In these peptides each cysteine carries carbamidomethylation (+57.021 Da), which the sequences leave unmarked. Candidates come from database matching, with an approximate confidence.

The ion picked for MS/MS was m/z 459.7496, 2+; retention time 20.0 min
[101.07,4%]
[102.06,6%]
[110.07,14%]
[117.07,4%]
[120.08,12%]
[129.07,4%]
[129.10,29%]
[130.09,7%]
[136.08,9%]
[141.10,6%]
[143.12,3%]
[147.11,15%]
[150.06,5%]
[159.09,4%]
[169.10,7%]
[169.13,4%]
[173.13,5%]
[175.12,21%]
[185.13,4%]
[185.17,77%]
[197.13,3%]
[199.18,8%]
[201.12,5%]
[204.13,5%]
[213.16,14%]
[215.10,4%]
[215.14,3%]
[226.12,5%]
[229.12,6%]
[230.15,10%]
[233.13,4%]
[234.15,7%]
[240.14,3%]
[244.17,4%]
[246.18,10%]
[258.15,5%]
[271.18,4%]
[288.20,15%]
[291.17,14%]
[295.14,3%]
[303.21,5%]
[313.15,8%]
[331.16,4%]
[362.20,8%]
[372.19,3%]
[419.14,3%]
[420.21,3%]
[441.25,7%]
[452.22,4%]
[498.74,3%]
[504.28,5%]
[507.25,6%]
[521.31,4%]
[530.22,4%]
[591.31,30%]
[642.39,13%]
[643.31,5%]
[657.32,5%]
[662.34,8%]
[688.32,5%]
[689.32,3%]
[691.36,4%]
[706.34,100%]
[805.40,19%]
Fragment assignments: y1 175.12 | y2 288.20 | y4 504.28 | y5 591.31 | y6 706.34 | b2 213.16 | y2-NH3 271.18 | y6-H2O 688.32 | y6-NH3 689.32 | a2 185.17 | internal-LD-CO 201.12 | internal-LD 229.12 | internal-DSSE 419.14 | Imm-E 102.06
Candidate sequences:
1. VLDSSELR (good)
PTMs: none
Molecular formula: C38H67N11O15
Monoisotopic mass: 917.4818 Da
Error: +3.1 ppm
Bonds covered: 5 of 7
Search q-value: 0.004
Protein match: Uncharacterized protein LOC116307107 isoform X1 (LOC116307107, A0A6P8J7N7)
Location: 108-115

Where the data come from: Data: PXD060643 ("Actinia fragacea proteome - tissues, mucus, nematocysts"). The analysed material came from Actinia fragacea. Recorded for this sample: extract: SDT buffer protein extract, trypsin digest. Digestion was done with trypsin. Run on Q Exactive HF, fragmented with HCD.